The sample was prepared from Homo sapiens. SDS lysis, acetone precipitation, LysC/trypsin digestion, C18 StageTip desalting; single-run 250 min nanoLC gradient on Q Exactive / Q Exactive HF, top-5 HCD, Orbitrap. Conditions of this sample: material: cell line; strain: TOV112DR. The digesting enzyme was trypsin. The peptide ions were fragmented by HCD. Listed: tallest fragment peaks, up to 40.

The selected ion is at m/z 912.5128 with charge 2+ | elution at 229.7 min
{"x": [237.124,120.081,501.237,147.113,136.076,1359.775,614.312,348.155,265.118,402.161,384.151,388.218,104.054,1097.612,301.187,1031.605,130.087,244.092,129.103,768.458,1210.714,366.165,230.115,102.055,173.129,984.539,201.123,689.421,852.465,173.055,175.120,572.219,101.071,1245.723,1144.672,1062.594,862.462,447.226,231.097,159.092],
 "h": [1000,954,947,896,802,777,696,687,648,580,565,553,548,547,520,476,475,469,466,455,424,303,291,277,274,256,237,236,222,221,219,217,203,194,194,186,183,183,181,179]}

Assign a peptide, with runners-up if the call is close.
(carb)-ETQVILLDTPGIISPGK
Confidence in the match: 0.99
Could also be: nothing close

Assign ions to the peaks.
y1 147.11; y3 301.19; y4 388.22; y8 768.46; y10 984.54; y11 1097.61; y12 1210.71; b1 173.06; b3 402.16; b5 614.31; y1-H2O 129.10; y1-NH3 130.09; b3-H2O 384.15; int IS-CO 173.13; int IS 201.12; int TQ 230.12; imm. Q 101.07; imm. E 102.06

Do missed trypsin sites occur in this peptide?
Missed cleavages: none.

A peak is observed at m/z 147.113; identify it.
The ion at m/z 147.113 is y1, corresponding to the last residue (K), charge 1+.

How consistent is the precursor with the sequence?
Taking 912.5093 as the calculated m/z, the error equals +3.8 ppm.

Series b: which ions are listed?
b1, b3 and b5.